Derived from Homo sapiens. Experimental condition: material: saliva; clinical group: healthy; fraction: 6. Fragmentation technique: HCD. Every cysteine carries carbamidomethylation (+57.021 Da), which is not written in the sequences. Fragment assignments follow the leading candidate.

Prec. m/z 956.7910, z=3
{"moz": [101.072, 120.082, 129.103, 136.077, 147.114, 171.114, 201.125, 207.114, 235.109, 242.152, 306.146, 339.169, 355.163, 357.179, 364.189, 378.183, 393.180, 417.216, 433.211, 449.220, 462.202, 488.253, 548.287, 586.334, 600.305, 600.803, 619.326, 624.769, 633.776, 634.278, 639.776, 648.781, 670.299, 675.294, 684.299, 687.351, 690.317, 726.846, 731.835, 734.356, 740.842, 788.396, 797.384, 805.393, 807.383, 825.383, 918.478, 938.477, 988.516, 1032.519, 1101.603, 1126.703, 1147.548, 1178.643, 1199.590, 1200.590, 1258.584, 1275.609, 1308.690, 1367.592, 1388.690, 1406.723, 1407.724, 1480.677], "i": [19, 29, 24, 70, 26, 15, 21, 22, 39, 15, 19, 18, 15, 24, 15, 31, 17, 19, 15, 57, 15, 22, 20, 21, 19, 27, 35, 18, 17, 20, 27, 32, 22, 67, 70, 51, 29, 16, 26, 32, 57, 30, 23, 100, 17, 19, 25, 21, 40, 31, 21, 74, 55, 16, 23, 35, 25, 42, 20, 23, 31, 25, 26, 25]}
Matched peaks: 147.114 = y(1), 378.183 = y(3), 449.220 = y(4), 548.287 = y(5), 619.326 = y(6), 734.356 = y(7), 805.393 = y(8), 918.478 = y(9), 1032.519 = y(10), 1147.548 = y(11), 1275.609 = y(12), 1388.690 = y(13), 648.781 = b(12) 2+, 1367.592 = b(13), 684.299 = b(13) 2+, 1480.677 = b(14), 740.842 = b(14) 2+, 797.384 = b(15) 2+, 129.103 = y(1)-H2O, 201.125 = y(2)-NH3, 1258.584 = y(12)-NH3, 639.776 = b(12)-H2O 2+, 675.294 = b(13)-H2O 2+, 731.835 = b(14)-H2O 2+, 171.114 = internal AV, 242.152 = internal LQ, 357.179 = internal LQD, 101.072 = Q immonium
Best match: [Acetyl]-PGAVNACHLSCSALLQDNIADAVACAK
Est. probability: 0.99
Mods: acetylation on the N-terminus
Calculated monoisotopic mass: 2867.3364 Da
Mass error: +5.1 ppm
Share of listed intensity explained: 52%
Cleavages seen: 14 of 26
Source protein: Lysozyme C (LYZ, P61626)
Protein positions: 89-115
Taxon: Homo sapiens
Precursor neutral mass: 2867.351 Da